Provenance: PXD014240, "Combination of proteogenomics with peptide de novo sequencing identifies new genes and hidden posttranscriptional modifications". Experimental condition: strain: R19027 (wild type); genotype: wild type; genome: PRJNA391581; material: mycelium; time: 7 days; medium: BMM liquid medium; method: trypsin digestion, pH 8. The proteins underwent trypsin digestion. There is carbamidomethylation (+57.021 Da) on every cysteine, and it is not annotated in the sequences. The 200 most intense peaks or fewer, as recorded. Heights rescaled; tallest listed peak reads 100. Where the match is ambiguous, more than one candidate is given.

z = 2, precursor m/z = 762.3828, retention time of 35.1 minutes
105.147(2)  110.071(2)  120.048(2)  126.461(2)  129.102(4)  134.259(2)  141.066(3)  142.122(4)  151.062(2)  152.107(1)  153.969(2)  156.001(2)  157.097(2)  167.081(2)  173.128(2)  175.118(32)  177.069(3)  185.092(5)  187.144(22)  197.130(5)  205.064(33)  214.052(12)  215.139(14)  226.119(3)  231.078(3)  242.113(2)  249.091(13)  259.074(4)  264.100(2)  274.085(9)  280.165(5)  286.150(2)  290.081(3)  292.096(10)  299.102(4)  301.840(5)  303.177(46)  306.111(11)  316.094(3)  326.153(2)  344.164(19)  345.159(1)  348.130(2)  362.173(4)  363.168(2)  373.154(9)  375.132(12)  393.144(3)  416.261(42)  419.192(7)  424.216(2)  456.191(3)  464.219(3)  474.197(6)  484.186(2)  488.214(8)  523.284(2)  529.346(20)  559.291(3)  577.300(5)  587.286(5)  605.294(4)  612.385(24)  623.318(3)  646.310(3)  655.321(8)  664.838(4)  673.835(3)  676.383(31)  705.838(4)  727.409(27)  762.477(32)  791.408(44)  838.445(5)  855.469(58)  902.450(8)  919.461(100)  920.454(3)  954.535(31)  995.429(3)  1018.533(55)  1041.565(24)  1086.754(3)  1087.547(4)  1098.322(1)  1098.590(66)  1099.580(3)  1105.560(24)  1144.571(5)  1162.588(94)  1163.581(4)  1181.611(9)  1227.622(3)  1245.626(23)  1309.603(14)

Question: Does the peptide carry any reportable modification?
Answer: Yes. Mods: oxidation on M3 and oxidation on M9.

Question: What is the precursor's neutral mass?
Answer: 1522.751 Da, i.e. (m/z − 1.00728) × 2.

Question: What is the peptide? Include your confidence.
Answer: ITM(ox)GSVQDM(ox)IIQR - 99%

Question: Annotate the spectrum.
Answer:
175.118	y1
177.069	internal M(ox)G-CO
187.144	a2
197.130	b2-H2O
205.064	internal M(ox)G
215.139	b2
231.078	internal TM(ox)-H2O
249.091	internal TM(ox)
274.085	internal M(ox)GS-H2O
286.150	y2-NH3
292.096	internal M(ox)GS
303.177	y2
306.111	internal TM(ox)G
344.164	b3-H2O
362.173	b3
393.144	internal TM(ox)GS
416.261	y3
419.192	b4
488.214	b5-H2O
529.346	y4
577.300	a6
587.286	b6-H2O
605.294	b6
612.385	y5-CH4SO
623.318	y11-CH4SO++
646.310	y11-H2O++
655.321	y11++
673.835	y12-CH4SO++
676.383	y5
705.838	y12++
727.409	y6-CH4SO
791.408	y6
855.469	y7-CH4SO
902.450	y7-NH3
919.461	y7
954.535	y8-CH4SO
995.429	b9
1018.533	y8
1041.565	y9-CH4SO
1087.547	y9-H2O
1098.590	y10-CH4SO
1105.560	y9
1144.571	y10-H2O
1162.588	y10
1245.626	y11-CH4SO
1309.603	y11